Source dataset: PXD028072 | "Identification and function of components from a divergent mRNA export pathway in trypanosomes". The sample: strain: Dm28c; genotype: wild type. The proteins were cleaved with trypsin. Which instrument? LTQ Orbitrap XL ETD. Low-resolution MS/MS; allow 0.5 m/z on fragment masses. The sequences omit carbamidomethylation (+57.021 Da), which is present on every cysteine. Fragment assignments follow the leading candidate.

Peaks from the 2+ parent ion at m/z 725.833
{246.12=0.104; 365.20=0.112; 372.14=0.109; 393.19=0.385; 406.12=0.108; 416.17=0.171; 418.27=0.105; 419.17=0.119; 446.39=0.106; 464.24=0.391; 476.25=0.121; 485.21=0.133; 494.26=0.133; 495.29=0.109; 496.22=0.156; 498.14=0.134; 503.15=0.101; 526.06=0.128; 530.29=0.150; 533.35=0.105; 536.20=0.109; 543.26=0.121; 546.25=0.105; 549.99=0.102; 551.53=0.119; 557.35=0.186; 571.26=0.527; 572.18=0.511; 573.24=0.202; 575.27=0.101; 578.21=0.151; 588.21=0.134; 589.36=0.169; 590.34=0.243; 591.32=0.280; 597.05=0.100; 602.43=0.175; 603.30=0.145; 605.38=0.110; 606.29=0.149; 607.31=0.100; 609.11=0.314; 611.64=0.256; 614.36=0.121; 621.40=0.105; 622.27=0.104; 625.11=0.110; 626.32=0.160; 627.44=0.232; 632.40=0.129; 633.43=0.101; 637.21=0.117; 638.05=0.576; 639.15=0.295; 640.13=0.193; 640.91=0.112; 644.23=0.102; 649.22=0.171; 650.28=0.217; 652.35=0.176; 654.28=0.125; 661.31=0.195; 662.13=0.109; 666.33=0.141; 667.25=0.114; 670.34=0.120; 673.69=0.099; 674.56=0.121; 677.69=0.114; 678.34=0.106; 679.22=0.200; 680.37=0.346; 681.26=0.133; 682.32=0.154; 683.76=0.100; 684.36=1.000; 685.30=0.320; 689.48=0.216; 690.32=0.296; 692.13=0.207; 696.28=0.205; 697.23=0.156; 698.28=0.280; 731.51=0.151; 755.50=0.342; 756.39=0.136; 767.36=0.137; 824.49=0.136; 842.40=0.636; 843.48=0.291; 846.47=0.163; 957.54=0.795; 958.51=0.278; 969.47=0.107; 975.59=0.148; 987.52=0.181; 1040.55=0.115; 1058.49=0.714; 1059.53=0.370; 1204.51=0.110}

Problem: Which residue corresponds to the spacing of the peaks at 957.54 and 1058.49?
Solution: The gap is 100.95, which matches threonine (T), residue mass 101.05.

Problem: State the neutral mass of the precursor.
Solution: (m/z − 1.00728) × 2 = 1449.651 Da.

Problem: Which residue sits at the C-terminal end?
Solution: Arginine (R)

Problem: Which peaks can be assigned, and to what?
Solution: y6 (684.36) | y9 (957.54) | y10 (1058.49) | y8 (842.40) | y4 (464.24) | y3 or b4 (393.19) | y10 13C (1059.53) | y7 (755.50) | y6 13C (685.30) | y8 13C (843.48) | b6-H2O (591.32) | y9 13C (958.51) | y5 (627.44) | b7 (696.28) | b10 (987.52) | b8 (767.36) | y7 13C (756.39) | b5 (494.26) | b5-H2O (476.25) | a4 (365.20) | y11-NH3 (1204.51) | y2 (246.12)

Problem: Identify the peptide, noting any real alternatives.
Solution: {"TGAYTDSAGYAFAR": "99%"}

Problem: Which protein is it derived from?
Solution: Alanine aminotransferase (TCDM_05026, V5BJS7), residues 117 to 130.